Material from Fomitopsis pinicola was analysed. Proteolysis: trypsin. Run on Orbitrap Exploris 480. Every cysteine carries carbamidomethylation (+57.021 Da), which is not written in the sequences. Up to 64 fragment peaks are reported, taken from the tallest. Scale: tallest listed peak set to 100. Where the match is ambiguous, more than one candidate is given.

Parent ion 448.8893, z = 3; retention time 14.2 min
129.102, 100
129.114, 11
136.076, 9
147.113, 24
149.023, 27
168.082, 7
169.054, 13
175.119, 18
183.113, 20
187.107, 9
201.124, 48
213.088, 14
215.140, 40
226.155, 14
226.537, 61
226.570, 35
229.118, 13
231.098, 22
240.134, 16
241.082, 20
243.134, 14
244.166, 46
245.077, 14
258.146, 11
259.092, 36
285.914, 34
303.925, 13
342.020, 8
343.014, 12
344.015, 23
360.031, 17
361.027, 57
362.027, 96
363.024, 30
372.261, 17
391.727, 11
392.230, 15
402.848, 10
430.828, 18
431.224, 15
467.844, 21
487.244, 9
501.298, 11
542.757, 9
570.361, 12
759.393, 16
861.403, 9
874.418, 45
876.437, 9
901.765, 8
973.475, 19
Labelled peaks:
129.102  y1-H2O
244.166  y2
874.418  y7
215.140  a2
147.113  y1
973.475  y8
372.261  y3
759.393  y6
243.134  b2
226.155  y2-H2O
501.298  y4
487.244  y8++
542.757  y9-H2O++
Sequence: IEEVDEEEKPK - 0.99
Mods: none; Molecular formula: C57H93N13O24; Intensity explained: 31%; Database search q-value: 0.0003; From protein: Histidine kinase/HSP90-like ATPase domain-containing protein (FOMPIDRAFT_1109676, S8EQ62); Precursor neutral mass: 1343.646 Da; Order taken from the database: I1-E2